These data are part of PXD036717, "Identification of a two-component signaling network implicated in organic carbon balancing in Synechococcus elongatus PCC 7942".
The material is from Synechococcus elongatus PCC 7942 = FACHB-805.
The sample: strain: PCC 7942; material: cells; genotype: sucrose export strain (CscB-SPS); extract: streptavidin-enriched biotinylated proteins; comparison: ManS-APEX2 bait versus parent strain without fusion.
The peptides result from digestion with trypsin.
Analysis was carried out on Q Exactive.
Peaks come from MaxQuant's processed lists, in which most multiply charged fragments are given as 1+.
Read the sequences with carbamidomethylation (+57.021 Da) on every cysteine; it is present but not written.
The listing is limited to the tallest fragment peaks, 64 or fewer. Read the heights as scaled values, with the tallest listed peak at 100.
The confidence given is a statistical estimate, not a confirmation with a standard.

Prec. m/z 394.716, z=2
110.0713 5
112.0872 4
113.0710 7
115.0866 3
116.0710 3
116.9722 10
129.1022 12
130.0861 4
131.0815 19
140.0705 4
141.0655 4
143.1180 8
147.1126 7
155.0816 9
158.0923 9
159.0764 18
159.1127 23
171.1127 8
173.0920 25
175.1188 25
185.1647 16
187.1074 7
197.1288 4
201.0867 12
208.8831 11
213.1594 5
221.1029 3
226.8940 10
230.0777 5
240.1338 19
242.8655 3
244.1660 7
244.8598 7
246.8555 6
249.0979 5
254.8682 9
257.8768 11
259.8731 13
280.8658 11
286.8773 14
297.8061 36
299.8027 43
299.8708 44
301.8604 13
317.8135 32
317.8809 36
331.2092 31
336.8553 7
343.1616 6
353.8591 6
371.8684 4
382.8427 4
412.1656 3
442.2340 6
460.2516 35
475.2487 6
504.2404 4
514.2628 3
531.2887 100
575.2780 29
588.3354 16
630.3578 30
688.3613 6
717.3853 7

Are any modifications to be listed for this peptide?
No, none to report.

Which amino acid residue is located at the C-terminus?
Residue: arginine (R).

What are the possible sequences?
ASVAEGVR (prob. 99%)

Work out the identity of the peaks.
112.0872,imm. R-NH3
131.0815,a2
141.0655,b2-H2O
158.0923,y1-NH3
159.0764,b2
175.1188,y1
240.1338,b3-H2O
331.2092,y3
460.2516,y4
514.2628,y5-NH3
531.2887,y5
630.3578,y6
717.3853,y7

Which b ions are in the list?
b2.

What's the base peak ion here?
The peak at m/z 531.2887 comes from y5, that is, the last 5 residues (AEGVR), charge 1+.

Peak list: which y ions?
y1, y3, y4, y5, y6 and y7.

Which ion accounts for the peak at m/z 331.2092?
The ion y3 accounts for m/z 331.2092: the last 3 residues (GVR), charge 1+.